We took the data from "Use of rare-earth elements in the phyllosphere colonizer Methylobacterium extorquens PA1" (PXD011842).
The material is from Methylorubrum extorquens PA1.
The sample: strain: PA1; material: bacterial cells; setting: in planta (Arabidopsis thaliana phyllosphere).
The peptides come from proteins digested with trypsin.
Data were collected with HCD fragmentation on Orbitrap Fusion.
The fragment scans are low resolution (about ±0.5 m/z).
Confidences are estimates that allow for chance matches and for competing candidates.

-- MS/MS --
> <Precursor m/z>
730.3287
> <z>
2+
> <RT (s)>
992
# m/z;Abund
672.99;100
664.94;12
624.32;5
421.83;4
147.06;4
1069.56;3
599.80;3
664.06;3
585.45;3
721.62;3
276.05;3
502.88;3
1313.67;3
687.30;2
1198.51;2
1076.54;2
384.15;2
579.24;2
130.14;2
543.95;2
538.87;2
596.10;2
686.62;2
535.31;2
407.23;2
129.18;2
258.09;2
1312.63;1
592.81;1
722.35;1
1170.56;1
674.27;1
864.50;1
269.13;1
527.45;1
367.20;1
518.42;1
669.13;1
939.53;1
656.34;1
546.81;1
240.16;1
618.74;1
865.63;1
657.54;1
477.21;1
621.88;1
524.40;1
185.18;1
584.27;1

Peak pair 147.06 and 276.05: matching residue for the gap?
The gap is 128.99, which matches glutamate (E), residue mass 129.04.

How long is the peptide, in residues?
13 residues in total.

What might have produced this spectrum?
{"DPGNPDRETAMEK": "secure"}

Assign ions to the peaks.
147.06 = y1 +K, 276.05 = y2 +E, 1076.54 = y9, 624.32 = y11^2 +GN, 672.99 = y12^2 +P, 384.15 = b4, 1313.67 = b12, 130.14 = y1-NH3